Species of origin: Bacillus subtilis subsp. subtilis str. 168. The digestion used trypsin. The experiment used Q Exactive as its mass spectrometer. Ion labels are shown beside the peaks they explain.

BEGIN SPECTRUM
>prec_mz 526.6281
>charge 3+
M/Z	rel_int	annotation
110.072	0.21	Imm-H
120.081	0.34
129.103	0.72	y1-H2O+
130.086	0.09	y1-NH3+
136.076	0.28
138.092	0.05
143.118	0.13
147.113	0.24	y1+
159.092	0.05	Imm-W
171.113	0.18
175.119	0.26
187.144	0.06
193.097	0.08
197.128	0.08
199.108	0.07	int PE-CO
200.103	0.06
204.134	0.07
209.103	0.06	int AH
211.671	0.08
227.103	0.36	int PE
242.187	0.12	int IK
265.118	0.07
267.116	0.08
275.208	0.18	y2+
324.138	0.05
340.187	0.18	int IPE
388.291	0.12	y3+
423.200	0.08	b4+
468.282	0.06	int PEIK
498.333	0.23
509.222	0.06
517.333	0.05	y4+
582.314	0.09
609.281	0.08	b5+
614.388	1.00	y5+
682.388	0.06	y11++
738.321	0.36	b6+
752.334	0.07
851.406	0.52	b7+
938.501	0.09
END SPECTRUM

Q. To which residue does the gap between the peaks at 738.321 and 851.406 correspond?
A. The separation is 113.085, consistent with leucine or isoleucine (L/I) at residue mass 113.084.

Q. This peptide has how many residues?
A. Residues: 13.

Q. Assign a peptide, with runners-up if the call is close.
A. {"VDAHWELIPEIKK": "firm, 99%"}

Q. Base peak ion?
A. m/z 614.388 is assigned as y5+, that is, the last 5 residues (PEIKK), charge 1+.

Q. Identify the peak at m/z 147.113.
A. Peak at m/z 147.113, assigned y1+: the last residue (K), charge 1+.

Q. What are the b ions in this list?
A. b4, b5, b6 and b7.